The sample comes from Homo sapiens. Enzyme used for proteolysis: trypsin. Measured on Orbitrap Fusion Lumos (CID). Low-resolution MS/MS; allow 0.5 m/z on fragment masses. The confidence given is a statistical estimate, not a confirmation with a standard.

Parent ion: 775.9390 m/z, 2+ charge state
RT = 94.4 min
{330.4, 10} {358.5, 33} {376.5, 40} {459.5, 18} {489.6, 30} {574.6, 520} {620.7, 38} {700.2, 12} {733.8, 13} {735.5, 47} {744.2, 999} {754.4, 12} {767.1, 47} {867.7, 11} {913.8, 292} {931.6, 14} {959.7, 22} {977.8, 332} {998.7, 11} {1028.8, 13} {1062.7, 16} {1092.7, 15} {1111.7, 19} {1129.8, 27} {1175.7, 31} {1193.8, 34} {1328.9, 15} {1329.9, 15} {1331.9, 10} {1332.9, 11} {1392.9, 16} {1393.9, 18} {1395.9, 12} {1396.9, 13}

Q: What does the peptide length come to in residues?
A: Number of residues: 9.

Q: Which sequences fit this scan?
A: {"[TMT6plex]-QTDPM[Oxidation]IMLK[TMT6plex]": 0.98}

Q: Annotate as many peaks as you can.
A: y1 376.5, y2 489.6, b3 574.6, y3 620.7, parent-H2O(2+) 767.1, b6-H2O 913.8, y6-H2O 959.7, y6 977.8, y8 1193.8

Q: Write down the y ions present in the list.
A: y1, y2, y3, y6 and y8.

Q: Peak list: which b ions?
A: b3.

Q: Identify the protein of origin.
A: WD40 repeat-containing protein SMU1 (SMU1, Q2TAY7), residues 99 to 107.